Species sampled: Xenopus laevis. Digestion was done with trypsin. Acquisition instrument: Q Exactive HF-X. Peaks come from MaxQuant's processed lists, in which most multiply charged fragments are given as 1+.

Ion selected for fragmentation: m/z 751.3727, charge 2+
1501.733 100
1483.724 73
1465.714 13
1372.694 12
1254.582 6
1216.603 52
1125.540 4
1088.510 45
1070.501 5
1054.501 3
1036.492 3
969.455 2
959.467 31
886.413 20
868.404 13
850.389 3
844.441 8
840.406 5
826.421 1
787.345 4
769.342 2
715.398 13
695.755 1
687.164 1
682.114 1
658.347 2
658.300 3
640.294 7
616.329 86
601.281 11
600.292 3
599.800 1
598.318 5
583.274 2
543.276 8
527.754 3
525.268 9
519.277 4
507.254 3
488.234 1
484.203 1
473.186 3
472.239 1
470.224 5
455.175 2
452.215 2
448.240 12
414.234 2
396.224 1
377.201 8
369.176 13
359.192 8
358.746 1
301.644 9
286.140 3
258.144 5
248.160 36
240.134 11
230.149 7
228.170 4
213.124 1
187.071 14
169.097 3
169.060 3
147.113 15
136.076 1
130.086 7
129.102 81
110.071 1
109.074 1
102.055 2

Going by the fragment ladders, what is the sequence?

The neutral mass calculated from the precursor m/z 751.3727 and charge 2+ is 1500.731 Da.

y series from the C-terminal end, starting value H2O + H+ (19.018):
y1 147.113: +128.095 = K
y2 248.160: +101.047 = T
y3 377.201: +129.041 = E
y4 448.240: +71.039 = A
y5 519.277: +71.037 = A
y6 616.329: +97.052 = P
y7 715.398: +99.069 = V
y8 844.441: +129.043 = E
y9 959.467: +115.026 = D
y10 1088.510: +129.043 = E
y11 1216.603: +128.093 = K
y 1372.694: +156.091 = a gap that fits R, or G + V (order open)
The last y ion falls 129.04 short of MH+, which corresponds to E

Beginning at a proton (1.007), read the b ions from the N-terminus:
b 187.071: +186.064 = a gap that fits W, or A + D, or E + G (order open)
b 286.140: +99.069 = V
b 414.234: +128.094 = K
b 543.276: +129.042 = E
b 658.300: +115.024 = D
b 787.345: +129.045 = E
b 886.413: +99.068 = V
b 1054.501: +168.088 = a gap that fits A + P (order open)
b 1125.540: +71.039 = A
b 1254.582: +129.042 = E
Delta mass, final b ion to full peptide (MH+ minus water): 229.15 = a gap that fits K + T (order open)

Across the two ladders, b 187.071 to the complement of y 1372.694: 57.02 = G

The matched sequence, EGVKEDEVPAAETK, has a theoretical mass of 1500.731 Da.

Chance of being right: 99%
Ion assignments: 147.113 y1; 248.160 y2; 377.201 y3; 448.240 y4; 519.277 y5; 616.329 y6; 715.398 y7; 844.441 y8; 959.467 y9; 1088.510 y10; 1216.603 y11; 1372.694 y13; 187.071 b2; 286.140 b3; 414.234 b4; 543.276 b5; 658.300 b6; 787.345 b7; 886.413 b8; 1054.501 b10; 527.754 b10^2+; 1125.540 b11; 1254.582 b12; 129.102 y1-H2O; 130.086 y1-NH3; 230.149 y2-H2O; 359.192 y3-H2O; 598.318 y6-H2O; 826.421 y8-H2O; 1070.501 y10-H2O; 599.800 y11-H2O^2+; 600.292 y11-NH3^2+; 169.060 b2-H2O; 396.224 b4-H2O; 525.268 b5-H2O; 640.294 b6-H2O; 769.342 b7-H2O; 868.404 b8-H2O; 1036.492 b10-H2O; 102.055 a1; 258.144 a3; 1501.733 prec; 169.097 int PA; 228.170 int VK; 240.134 int PAA; 369.176 int PAAE; 470.224 int PAAET; 472.239 int VKED; 473.186 int EDEV